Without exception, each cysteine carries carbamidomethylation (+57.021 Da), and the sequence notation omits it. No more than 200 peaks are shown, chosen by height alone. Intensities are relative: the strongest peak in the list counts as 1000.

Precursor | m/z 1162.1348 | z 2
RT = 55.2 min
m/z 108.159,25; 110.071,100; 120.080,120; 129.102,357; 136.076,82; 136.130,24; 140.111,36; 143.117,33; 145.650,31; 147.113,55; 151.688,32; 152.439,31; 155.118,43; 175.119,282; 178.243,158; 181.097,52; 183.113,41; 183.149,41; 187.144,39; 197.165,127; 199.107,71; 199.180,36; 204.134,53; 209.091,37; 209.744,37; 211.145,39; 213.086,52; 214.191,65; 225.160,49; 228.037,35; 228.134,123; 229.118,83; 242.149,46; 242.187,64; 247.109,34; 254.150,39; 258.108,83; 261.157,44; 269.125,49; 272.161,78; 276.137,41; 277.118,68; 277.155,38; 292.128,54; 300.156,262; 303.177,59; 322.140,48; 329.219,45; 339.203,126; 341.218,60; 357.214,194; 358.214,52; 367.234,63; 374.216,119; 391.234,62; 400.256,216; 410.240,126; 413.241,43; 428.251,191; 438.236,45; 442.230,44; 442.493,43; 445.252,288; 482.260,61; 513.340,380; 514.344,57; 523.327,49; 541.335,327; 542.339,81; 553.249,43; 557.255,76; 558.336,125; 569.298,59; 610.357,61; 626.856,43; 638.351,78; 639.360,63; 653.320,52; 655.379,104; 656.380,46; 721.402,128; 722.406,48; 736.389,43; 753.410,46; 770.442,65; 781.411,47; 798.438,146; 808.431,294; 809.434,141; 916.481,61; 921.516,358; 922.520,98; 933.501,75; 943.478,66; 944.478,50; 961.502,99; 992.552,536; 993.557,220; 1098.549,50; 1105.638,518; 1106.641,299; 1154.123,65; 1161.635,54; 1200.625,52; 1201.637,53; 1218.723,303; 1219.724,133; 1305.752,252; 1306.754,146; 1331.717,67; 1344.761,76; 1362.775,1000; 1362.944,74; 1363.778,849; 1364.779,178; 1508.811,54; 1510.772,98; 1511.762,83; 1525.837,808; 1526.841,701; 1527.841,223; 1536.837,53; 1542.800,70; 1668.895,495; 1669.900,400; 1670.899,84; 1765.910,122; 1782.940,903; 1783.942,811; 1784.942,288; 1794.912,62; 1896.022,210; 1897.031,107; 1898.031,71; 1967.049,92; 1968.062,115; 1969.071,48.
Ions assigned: 175.119 is y1, 303.177 is y2, 374.216 is y3, 445.252 is y4, 558.336 is y5, 721.402 is y6, 808.431 is y7, 921.516 is y8, 992.552 is y9, 1105.638 is y10, 1218.723 is y11, 1305.752 is y12, 1362.775 is y13, 1525.837 is y14, 1668.895 is y15, 1782.940 is y16, 1896.022 is y17, 1967.049 is y18, 242.187 is b2, 357.214 is b3, 428.251 is b4, 541.335 is b5, 655.379 is b6, 798.438 is b7, 961.502 is b8, 1331.717 is b12, 1344.761 is y13-H2O, 1508.811 is y14-NH3, 225.160 is b2-NH3, 339.203 is b3-H2O, 410.240 is b4-H2O, 523.327 is b5-H2O, 638.351 is b6-NH3, 781.411 is b7-NH3, 1200.625 is b11-H2O, 214.191 is a2, 329.219 is a3, 400.256 is a4, 513.340 is a5, 770.442 is a7, 933.501 is a8, 228.134 is internal IN, 229.118 is internal LD, 254.150 is internal ALS-H2O, 258.108 is internal NE[Methyl], 272.161 is internal ALS, 277.155 is internal YI, 300.156 is internal LDA, 413.241 is internal LDAI, 442.230 is internal AINE[Methyl], 136.076 is Y immonium, 358.214 is b3 13C, 514.344 is a5 13C, 542.339 is b5 13C, 639.360 is b6-NH3 13C, 656.380 is b6 13C, 722.406 is y6 13C, 809.434 is y7 13C, 922.520 is y8 13C, 993.557 is y9 13C, 1106.641 is y10 13C, 1201.637 is b11-H2O 13C, 1219.724 is y11 13C, 1306.754 is y12 13C, 1363.778 is y13 13C, 1364.779 is y13 13C2, 1526.841 is y14 13C, 1527.841 is y14 13C2, 1669.900 is y15 13C, 1670.899 is y15 13C2, 1783.942 is y16 13C, 1784.942 is y16 13C2, 1897.031 is y17 13C, 1898.031 is y17 13C2, 1968.062 is y18 13C, 1969.071 is y18 13C2
Best match: KLDAINE[Methyl]YGSILALSYIAAQR
Est. probability: 90%
PTMs: methylation on E7
Chemical formula: C105H171N27O32
Intensity explained: 81%
Bond coverage: 19 of 20
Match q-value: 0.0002

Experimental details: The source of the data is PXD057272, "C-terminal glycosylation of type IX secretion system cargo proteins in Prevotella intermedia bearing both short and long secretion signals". Organism(s): Prevotella intermedia ATCC 25611 = DSM 20706. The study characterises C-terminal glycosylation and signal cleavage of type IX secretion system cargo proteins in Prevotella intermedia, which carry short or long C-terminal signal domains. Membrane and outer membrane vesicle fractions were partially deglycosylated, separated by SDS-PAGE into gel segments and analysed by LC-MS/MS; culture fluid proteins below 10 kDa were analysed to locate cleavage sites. Anaerobic culture 24 h; membrane, vesicle and culture fluid fractions; partial TFMS deglycosylation; SDS-PAGE into 12 gel segments, in-gel trypsin digestion; nanoLC-MS/MS on Orbitrap Fusion Lumos with FAIMS (-25/-45 V), HCD and targeted CID. Experimental condition: strain: ATCC 25611; medium: brain-heart infusion and tryptic soy broth with hemin, vitamin K and cysteine; time: 24 h growth. Protease: trypsin. Note that the instrument was Orbitrap Fusion Lumos.